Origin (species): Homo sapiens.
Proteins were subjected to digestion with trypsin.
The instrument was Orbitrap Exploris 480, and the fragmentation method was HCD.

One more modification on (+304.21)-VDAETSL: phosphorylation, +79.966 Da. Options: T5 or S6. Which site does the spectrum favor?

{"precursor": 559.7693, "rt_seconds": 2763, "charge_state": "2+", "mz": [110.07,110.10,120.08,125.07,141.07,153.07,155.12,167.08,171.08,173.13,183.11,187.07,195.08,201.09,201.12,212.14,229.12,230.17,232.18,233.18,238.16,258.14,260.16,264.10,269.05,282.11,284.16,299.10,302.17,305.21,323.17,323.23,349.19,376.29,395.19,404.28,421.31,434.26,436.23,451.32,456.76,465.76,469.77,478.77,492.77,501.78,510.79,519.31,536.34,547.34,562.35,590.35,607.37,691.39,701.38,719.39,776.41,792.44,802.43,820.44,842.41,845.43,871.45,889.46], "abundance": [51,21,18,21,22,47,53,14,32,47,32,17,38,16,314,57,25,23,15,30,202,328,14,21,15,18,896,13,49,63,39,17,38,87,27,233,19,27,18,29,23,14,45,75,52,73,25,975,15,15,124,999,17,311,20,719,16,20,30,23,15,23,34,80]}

Putting the modification on S6 matches y2 at 299.10 and b5 at 820.44; putting it on T5 does not. The modified site is S6, giving (+304.21)-VDAETS(+79.97)L.

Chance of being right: 0.99
Fragment matches: b3 at 590.35 | b2 at 519.31 | b4 at 719.39 | y2-H3PO4 at 201.12 | a4 at 691.39 | b1 at 404.28 | a3 at 562.35 | a1 at 376.29 | b6-H3PO4 at 889.46 | tag ion at 305.21 | y3-H3PO4 at 302.17 | b5-H2O at 802.43 | b5 at 820.44 | a5 at 792.44 | b4-H2O at 701.38 | int DA at 187.07 | int AE at 201.09 | int TS(+79.97) at 269.05 | y2 at 299.10